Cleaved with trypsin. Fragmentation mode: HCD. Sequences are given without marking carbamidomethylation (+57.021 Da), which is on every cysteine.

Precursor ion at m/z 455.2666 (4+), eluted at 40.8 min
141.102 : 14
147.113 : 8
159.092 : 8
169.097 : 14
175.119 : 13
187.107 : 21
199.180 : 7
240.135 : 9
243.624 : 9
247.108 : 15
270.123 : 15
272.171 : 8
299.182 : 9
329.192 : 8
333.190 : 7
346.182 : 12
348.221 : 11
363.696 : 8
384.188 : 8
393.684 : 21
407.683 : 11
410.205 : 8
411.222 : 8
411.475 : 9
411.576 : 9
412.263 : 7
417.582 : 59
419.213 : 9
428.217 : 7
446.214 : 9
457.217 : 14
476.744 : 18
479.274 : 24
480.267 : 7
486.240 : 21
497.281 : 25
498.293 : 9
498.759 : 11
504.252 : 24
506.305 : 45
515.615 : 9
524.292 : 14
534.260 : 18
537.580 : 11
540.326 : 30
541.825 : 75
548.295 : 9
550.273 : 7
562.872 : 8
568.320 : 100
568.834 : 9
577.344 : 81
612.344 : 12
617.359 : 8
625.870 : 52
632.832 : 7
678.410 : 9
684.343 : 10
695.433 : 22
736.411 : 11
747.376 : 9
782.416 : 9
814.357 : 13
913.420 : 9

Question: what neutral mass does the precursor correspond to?
M = (m/z − 1.00728) × 4 = 1817.037 Da.

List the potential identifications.
(+43.01)-RVPTAPAATSKPGLRPR (confident)

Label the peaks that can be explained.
{"175.119": "y1", "272.171": "y2", "695.433": "y6", "348.221": "y6++", "412.263": "y7++", "506.305": "y9++", "541.825": "y10++", "577.344": "y11++", "625.870": "y12++", "417.582": "y12+++", "299.182": "b2", "497.281": "b4", "568.320": "b5", "333.190": "b6++", "736.411": "b7", "678.410": "y6-NH3", "568.834": "y11-NH3++", "617.359": "y12-NH3++", "479.274": "b4-H2O", "540.326": "a5", "141.102": "internal AP-CO", "169.097": "internal AP", "240.135": "internal APA"}